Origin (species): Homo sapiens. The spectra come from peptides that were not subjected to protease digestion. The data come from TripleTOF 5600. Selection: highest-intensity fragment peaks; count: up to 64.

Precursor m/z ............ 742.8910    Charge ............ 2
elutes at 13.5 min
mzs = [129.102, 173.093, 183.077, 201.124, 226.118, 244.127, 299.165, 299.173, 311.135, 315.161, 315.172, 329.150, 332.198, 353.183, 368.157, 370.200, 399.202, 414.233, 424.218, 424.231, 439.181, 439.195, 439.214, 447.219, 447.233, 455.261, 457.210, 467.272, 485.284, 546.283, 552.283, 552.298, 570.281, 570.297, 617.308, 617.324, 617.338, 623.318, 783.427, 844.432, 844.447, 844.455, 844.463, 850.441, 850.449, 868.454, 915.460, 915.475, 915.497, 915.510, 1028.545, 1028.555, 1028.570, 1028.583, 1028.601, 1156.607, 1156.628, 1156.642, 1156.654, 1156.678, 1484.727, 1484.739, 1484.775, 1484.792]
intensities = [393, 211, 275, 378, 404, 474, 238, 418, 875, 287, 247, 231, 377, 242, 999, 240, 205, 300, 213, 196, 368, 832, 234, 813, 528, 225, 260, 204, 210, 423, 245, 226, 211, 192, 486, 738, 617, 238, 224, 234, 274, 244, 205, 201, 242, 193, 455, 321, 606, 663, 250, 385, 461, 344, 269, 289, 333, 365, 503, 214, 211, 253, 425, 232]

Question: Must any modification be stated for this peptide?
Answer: No, none.

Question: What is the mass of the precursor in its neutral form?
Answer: 1483.767 Da, where the mass equals 2 times (m/z − 1.00728).

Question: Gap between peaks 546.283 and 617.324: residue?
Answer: With a residue mass of 71.037, alanine (A) matches the gap of 71.041.

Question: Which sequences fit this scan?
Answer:
1. EAQGALANIAVDKAN (99%)

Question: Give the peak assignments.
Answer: {"y3": 332.198, "y4": 447.219, "y5": 546.283, "y6": 617.324, "y8": 844.455, "y9": 915.497, "y10": 1028.570, "y12": 1156.628, "b3": 329.150, "b5": 457.210, "b6": 570.281, "b9": 868.454, "y3-NH3": 315.161, "y12-NH3^2+": 570.297, "b2-H2O": 183.077, "b3-H2O": 311.135, "b4-H2O": 368.157, "b5-H2O": 439.195, "b6-H2O": 552.283, "b7-H2O": 623.318, "b9-H2O": 850.441, "a2": 173.093, "parent": 1484.775, "internal DK": 244.127, "internal LAN": 299.173, "internal AVDK": 414.233}

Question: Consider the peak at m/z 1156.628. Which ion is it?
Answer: The signal at m/z 1156.628 corresponds to y12, namely the last 12 residues (GALANIAVDKAN), charge 1+.

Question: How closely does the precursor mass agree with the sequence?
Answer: Expected m/z 742.8888; deviation +2.9 ppm.